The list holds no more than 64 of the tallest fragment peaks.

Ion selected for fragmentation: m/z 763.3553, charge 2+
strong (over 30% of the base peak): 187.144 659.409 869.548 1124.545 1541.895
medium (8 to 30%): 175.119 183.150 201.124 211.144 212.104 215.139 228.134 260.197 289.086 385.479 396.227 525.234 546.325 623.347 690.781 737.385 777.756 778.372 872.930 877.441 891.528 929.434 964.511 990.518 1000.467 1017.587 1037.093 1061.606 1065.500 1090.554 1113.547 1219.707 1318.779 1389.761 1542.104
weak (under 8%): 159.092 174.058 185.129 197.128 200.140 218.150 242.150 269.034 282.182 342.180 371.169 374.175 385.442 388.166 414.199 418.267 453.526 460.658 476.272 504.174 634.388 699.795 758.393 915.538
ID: (ac)-MDIC(cam)NLNFSELK (0.99)
Mods: acetylation on the N-terminus and carbamidomethylation on C4
Formula: C65H104N16O22S2
Monoisotopic mass: 1524.6953 Da
Explained intensity: 16%
Backbone bonds with an ion: 8 of 11
Precursor neutral mass: 1524.696 Da
Identified fragments:
* 174.058 = b(1)
* 260.197 = y(2)
* 289.086 = b(2)
* 374.175 = a(3)
* 476.272 = y(4)
* 623.347 = y(5)
* 737.385 = y(6)
* 964.511 = y(8)
* 1124.545 = y(9)

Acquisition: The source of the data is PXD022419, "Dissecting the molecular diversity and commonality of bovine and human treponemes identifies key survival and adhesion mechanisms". Sample details: organism: Treponema phagedenis; material: cell pellet. The proteins had been digested by trypsin. Measurements were performed with Q Exactive as the instrument.